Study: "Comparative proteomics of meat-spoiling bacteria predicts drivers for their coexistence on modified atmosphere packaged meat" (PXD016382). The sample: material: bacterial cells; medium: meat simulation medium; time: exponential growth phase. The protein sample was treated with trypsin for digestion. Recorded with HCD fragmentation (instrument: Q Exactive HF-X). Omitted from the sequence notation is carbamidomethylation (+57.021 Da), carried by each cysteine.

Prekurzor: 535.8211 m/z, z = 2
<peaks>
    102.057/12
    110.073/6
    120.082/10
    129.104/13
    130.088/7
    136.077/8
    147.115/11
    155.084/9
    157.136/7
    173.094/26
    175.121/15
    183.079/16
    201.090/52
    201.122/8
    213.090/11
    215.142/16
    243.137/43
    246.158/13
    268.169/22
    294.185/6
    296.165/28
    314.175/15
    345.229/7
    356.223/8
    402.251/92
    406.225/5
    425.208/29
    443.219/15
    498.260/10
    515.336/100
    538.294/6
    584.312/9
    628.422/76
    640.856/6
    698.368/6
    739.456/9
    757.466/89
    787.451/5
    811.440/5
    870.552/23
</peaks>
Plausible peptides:
1. EAIEILGVAR 0.99
Mods: none | Formula: C47H83N13O15 | Calculated monoisotopic mass: 1069.6132 Da | Matched intensity: 81% | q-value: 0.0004 | From protein: Helix-turn-helix domain-containing protein (BN424_mp0015, A0A1Z5AWW9) | Residues: 35-44 | Measured neutral mass: 1069.628 Da
What each peak is: 102.057: a1; 173.094: a2; 175.121: y1; 183.079: b2-H2O; 201.090: b2; 215.142: IE-CO internal; 243.137: IE internal; 246.158: y2; 296.165: b3-H2O; 314.175: b3; 345.229: y3; 356.223: IEI internal; 402.251: y4; 425.208: b4-H2O; 443.219: b4; 515.336: y5; 538.294: b5-H2O; 628.422: y6; 739.456: y7-H2O; 757.466: y7; 870.552: y8